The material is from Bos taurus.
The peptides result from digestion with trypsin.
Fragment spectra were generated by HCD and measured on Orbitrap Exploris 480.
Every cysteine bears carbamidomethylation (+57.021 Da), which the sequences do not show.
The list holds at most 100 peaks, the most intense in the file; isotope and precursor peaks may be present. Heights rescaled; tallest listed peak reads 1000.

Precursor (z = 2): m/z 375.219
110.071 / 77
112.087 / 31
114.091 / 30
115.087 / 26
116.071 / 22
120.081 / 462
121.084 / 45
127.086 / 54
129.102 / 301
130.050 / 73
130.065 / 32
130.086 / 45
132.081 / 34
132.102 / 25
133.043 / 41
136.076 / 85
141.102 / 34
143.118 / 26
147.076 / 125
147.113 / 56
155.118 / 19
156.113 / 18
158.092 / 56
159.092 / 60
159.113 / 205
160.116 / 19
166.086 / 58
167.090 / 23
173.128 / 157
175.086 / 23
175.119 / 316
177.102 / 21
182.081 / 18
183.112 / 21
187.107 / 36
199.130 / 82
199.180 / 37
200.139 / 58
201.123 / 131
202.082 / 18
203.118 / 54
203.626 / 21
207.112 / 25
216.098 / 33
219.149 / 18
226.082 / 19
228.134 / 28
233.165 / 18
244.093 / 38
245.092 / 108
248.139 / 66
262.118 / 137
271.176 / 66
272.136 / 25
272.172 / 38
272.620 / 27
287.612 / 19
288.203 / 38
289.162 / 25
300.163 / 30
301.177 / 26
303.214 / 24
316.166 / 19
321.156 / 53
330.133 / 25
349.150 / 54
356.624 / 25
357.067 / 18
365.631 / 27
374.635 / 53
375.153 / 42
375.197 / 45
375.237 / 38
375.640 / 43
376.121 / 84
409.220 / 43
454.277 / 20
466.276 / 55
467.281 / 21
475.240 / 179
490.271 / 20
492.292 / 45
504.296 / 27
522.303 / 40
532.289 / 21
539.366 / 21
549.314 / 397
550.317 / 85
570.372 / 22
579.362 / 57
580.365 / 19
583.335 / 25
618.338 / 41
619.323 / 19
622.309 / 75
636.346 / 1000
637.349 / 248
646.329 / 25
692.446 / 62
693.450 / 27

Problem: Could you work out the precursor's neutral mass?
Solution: First m/z − 1.00728, then × 2: 748.423 Da.

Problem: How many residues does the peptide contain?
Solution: 7 amino acid residues.

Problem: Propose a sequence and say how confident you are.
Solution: ISGGFIR
Confidence: 99%

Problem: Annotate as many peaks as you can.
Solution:
- imm. R-NH3, 112.087
- imm. F, 120.081
- imm. F 13C, 121.084
- y1-NH3, 158.092
- a2, 173.128
- y1, 175.119
- b2-H2O, 183.112
- b2, 201.123
- internal SGG, 202.082
- internal GGF, 262.118
- y2-NH3, 271.176
- y2, 288.203
- internal SGGF, 349.150
- y4, 492.292
- y5-NH3, 532.289
- y5, 549.314
- y5 13C, 550.317
- y6-H2O, 618.338
- y6-NH3, 619.323
- y6, 636.346
- y6 13C, 637.349

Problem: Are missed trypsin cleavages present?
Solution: The peptide contains none.

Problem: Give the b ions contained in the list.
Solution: b2.

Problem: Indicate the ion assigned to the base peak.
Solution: That's y6 at m/z 636.346, in other words the last 6 residues (SGGFIR), charge 1+.